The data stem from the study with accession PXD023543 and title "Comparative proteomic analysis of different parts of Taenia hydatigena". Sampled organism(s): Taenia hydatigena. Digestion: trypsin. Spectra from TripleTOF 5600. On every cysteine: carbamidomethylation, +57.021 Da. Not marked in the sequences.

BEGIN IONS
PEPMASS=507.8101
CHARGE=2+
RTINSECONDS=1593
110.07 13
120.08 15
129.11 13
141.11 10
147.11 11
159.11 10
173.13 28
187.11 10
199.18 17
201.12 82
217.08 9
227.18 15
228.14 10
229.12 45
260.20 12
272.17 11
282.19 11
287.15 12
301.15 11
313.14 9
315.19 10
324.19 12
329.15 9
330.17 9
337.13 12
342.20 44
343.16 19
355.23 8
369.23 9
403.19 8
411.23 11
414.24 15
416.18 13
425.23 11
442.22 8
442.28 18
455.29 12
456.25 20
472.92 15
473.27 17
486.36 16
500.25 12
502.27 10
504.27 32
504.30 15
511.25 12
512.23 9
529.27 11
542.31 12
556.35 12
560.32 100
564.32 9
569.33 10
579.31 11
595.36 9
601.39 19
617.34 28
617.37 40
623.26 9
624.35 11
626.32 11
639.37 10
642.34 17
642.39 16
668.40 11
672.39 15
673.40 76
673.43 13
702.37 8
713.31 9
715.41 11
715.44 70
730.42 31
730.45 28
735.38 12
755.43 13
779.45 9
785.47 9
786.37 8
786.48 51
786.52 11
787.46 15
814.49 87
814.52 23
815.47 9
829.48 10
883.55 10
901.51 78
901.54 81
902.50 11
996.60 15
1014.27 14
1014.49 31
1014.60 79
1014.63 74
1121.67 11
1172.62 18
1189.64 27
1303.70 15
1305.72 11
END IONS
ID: ISVNDILIK 99%
Calculated monoisotopic mass: 1013.6121 Da
Cleavages seen: 8 of 8
Residues whose order the peaks leave open: none
Peaks accounted for: {"147.11": "y(1)+", "173.13": "a(2)+", "201.12": "b(2)+", "260.20": "y(2)+", "301.15": "int. SVN", "342.20": "int. DIL", "343.16": "int. NDI", "414.24": "b(4)+", "416.18": "int. SVND", "455.29": "int. DILI", "456.25": "int. NDIL", "486.36": "y(4)+", "511.25": "b(5)-H2O+", "512.23": "b(5)-NH3+", "529.27": "b(5)+", "601.39": "y(5)+", "642.34": "b(6)+", "715.44": "y(6)+", "755.43": "b(7)+", "814.49": "y(7)+", "901.54": "y(8)+"}